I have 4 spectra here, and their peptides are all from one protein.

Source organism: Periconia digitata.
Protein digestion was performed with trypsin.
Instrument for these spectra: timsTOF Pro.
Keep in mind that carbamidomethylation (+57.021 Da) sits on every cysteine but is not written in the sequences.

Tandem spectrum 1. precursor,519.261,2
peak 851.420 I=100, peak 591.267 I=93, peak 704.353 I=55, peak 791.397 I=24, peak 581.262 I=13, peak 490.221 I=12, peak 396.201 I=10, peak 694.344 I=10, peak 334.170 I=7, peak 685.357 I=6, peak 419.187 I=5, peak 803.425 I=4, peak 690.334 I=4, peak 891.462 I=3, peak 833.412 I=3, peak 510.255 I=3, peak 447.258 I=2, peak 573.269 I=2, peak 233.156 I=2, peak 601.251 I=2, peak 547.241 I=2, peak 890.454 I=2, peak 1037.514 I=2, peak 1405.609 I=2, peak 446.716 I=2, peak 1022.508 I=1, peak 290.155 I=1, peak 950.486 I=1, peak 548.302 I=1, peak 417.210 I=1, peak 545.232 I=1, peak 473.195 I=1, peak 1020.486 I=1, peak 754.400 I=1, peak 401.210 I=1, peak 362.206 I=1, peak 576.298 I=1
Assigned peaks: y3 = 419.187, y4 = 490.221, y5 = 591.267, y6 = 704.353, y7 = 851.420, y8 = 950.486, b3 = 334.170, b4 = 447.258, b5 = 548.302, y4-NH3 = 473.195, y7-H2O = 833.412, y7-H2O 2+ = 417.210, precursor-H2O 2+ = 510.255, precursor = 1037.514, internal FIT = 362.206
First choice: SVFITAEDR 0.99

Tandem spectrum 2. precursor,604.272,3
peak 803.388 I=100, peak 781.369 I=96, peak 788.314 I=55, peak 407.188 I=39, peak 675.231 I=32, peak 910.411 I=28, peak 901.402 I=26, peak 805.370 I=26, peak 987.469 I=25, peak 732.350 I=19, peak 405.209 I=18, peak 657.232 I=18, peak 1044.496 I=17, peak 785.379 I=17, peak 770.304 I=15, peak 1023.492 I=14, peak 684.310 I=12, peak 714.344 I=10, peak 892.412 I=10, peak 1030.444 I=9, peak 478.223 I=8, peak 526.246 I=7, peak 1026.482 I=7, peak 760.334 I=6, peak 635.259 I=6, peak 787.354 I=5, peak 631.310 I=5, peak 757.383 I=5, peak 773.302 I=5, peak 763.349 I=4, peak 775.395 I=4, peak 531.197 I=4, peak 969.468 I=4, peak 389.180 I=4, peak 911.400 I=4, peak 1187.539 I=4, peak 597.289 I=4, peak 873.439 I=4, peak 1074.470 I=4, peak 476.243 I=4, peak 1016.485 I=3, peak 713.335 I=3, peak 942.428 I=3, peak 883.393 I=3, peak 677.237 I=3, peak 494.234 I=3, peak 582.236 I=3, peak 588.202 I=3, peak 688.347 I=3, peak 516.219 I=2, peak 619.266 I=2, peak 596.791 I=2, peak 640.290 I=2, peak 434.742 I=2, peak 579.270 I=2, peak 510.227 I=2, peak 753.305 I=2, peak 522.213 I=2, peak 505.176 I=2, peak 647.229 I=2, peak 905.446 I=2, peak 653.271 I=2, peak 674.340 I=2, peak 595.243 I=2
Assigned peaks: y4 = 526.246, y5 = 597.289, y6 = 684.310, y7 = 781.369, y8 = 910.411, y9 = 1023.492, b5 = 588.202, b6 = 675.231, b7 = 788.314, b8 = 901.402, b9 = 1030.444, y3-H2O = 407.188, y5-H2O = 579.270, y7-H2O = 763.349, y8-H2O = 892.412, b6-H2O = 657.232, b7-H2O = 770.304, b8-H2O = 883.393
First choice: HDYDGSILEPSATYDK 0.99

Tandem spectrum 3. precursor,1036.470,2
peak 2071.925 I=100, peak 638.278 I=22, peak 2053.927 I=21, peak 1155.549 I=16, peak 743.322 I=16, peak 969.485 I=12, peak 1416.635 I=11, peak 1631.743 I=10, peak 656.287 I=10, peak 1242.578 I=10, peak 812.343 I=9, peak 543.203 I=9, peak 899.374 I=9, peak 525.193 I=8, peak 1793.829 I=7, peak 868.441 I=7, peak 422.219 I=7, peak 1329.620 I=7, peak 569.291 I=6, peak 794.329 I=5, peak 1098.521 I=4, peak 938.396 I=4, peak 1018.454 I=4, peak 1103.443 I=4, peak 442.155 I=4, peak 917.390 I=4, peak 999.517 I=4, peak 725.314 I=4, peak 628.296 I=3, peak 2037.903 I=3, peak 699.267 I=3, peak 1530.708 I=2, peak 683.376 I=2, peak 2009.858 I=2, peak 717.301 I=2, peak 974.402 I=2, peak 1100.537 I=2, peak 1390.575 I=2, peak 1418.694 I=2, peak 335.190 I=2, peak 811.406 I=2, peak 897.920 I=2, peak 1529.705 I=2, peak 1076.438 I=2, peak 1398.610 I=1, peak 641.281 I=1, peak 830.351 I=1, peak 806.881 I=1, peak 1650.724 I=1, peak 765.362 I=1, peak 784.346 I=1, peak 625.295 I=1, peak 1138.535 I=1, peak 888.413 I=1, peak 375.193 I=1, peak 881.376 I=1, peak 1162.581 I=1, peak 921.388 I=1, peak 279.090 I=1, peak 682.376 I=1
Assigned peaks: y3 = 335.190, y4 = 422.219, y5 = 569.291, y6 = 682.376, y7 = 811.406, y8 = 868.441, y9 = 969.485, y10 = 1098.521, y11 = 1155.549, y12 = 1242.578, y13 = 1329.620, y14 = 1416.635, y15 = 1529.705, y15 2+ = 765.362, y17 = 1793.829, b2 = 279.090, b3 = 442.155, b4 = 543.203, b5 = 656.287, b6 = 743.322, b7 = 830.351, b8 = 917.390, b9 = 974.402, b10 = 1103.443, b13 = 1390.575, b15 = 1650.724, y11-NH3 = 1138.535, y14-H2O = 1398.610, y16-H2O 2+ = 806.881, y17-H2O 2+ = 888.413, b4-H2O = 525.193, b5-H2O = 638.278, b6-H2O = 725.314, b7-H2O = 812.343, b8-H2O = 899.374, a5 = 628.296, precursor = 2071.925, y15 13C = 1530.708
First choice: DYYTLSSSGETGELFSSTK 0.99

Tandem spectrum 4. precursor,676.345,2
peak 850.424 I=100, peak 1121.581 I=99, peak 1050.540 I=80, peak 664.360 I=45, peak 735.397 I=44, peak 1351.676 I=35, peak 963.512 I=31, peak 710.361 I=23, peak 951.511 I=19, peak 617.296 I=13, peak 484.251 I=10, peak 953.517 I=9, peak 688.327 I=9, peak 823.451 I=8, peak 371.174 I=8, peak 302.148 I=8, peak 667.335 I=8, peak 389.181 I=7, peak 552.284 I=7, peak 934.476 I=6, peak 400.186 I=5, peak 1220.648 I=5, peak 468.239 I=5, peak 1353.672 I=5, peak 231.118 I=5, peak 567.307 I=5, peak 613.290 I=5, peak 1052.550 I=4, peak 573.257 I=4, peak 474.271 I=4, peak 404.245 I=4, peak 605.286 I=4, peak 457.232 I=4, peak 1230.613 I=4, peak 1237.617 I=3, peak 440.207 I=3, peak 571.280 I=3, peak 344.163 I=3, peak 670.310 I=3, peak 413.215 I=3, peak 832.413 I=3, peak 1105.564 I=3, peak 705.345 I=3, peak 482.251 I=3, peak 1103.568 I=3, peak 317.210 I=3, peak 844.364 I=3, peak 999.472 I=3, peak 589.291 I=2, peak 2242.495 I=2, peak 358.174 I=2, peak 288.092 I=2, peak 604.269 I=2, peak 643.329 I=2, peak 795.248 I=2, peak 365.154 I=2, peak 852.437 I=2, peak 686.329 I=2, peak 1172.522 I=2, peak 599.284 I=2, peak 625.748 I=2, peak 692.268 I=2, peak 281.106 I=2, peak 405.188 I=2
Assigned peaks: y3 = 317.210, y4 = 404.245, y5 = 567.307, y6 = 664.360, y7 = 735.397, y8 = 850.424, y9 = 963.512, y9 2+ = 482.251, y10 = 1050.540, y11 = 1121.581, y12 = 1220.648, b2 = 231.118, b3 = 302.148, b4 = 389.181, b6 = 617.296, b7 = 688.327, y8-H2O = 832.413, y11-H2O = 1103.568, y11-H2O 2+ = 552.284, b4-H2O = 371.174, b5-H2O = 484.251, b6-H2O = 599.284, b7-H2O = 670.310, precursor-H2O 2+ = 667.335, precursor = 1351.676
First choice: MVASLDAPYSGLK 0.99

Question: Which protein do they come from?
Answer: Dipeptidyl-peptidase V (PDIGIT_LOCUS14512, A0A9W4XWS1).

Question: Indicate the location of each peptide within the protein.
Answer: MVASLDAPYSGLK (122-134), SVFITAEDR (364-372), DYYTLSSSGETGELFSSTK (423-441), HDYDGSILEPSATYDK (620-635).

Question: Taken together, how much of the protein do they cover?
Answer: Sequence coverage: 57/724 residues, 8%.